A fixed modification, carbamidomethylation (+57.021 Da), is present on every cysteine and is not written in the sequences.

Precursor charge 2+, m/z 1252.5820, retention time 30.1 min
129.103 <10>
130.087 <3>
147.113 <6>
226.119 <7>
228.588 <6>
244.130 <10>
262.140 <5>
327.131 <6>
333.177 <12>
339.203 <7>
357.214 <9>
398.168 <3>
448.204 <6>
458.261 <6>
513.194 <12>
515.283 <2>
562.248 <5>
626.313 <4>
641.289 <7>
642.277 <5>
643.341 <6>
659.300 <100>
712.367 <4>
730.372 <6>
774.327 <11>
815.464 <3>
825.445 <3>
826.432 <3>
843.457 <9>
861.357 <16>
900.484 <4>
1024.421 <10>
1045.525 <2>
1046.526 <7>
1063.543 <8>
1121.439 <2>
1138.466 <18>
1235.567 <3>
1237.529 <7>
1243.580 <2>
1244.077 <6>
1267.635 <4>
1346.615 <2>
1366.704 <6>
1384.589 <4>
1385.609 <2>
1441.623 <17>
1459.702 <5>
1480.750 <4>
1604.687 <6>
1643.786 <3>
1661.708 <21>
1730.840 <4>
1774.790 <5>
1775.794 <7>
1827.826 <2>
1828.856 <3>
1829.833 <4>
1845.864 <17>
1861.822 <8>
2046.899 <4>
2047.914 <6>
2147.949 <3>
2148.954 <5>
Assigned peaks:
y1-H2O: 129.103
y1-NH3: 130.087
y1: 147.113
b2-H2O: 226.119
b2: 244.130
y2: 262.140
internal DPN: 327.131
y3: 333.177
b3-H2O: 339.203
b3: 357.214
internal PNDA: 398.168
y4: 448.204
b4: 458.261
internal PNDAD: 513.194
b5: 515.283
y5: 562.248
b6-NH3: 626.313
y6-H2O: 641.289
y6-NH3: 642.277
b6: 643.341
y6: 659.300
b7-H2O: 712.367
b7: 730.372
y7: 774.327
a8: 815.464
b8-H2O: 825.445
b8-NH3: 826.432
b8: 843.457
y8: 861.357
b9: 900.484
y9: 1024.421
b10-H2O: 1045.525
b10: 1063.543
y10-NH3: 1121.439
y10: 1138.466
y11: 1237.529
precursor-H2O(2+): 1243.580
precursor-NH3(2+): 1244.077
b12: 1267.635
b13: 1366.704
y13: 1441.623
b14: 1480.750
y14: 1604.687
y15: 1661.708
b16: 1730.840
y16: 1774.790
y16 M+1: 1775.794
b17: 1845.864
y17: 1861.822
y19: 2046.899
y19 M+1: 2047.914
y20: 2147.949
y20 M+1: 2148.954
Best match: DKITGQSLGYGFVNYSDPNDADK
How sure: confident, 99%
Runners-up: none
Modified residues: none
Elemental formula: C109H162N28O40
Precursor mass error: -0.3 ppm
Explained intensity: 92%
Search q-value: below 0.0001
Protein match: ELAV-like protein 3 (ELAVL3, Q14576)
Residues: 73-95
Taxon: Homo sapiens
Measured neutral mass: 2503.149 Da

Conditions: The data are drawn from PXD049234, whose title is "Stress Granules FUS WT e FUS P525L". The sample comes from Homo sapiens. Conditions of this sample: material: stress granule immunoprecipitate; genotype: FUS wild type; treatment: anti-GFP pull-down (GFP-G3BP1); stress: sodium arsenite 0.5 mM. Protease used: trypsin. Spectra from Orbitrap Exploris 480, fragmentation method HCD.